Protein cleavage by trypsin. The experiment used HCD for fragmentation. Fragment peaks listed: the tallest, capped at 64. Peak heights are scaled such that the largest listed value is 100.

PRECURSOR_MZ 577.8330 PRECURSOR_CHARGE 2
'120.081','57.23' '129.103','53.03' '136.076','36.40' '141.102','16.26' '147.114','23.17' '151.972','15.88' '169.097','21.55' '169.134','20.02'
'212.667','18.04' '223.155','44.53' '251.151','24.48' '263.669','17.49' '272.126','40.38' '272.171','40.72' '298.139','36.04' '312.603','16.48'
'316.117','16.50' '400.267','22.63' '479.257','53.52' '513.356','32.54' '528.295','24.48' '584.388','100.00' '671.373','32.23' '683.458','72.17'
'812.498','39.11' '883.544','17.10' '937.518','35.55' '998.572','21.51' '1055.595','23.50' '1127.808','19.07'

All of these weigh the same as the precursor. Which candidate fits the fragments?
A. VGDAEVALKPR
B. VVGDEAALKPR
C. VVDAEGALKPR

A. How many b and y ions does each candidate match? 11 for A, 6 for B and 6 for C.

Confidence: confident
Ions assigned:
584.388: y5
683.458: y6
129.103: a2
272.171: y2
272.126: b3
812.498: y7
513.356: y4
528.295: y10 2+
1055.595: y10
400.267: y3
998.572: y9
883.544: y8
316.117: DAE internal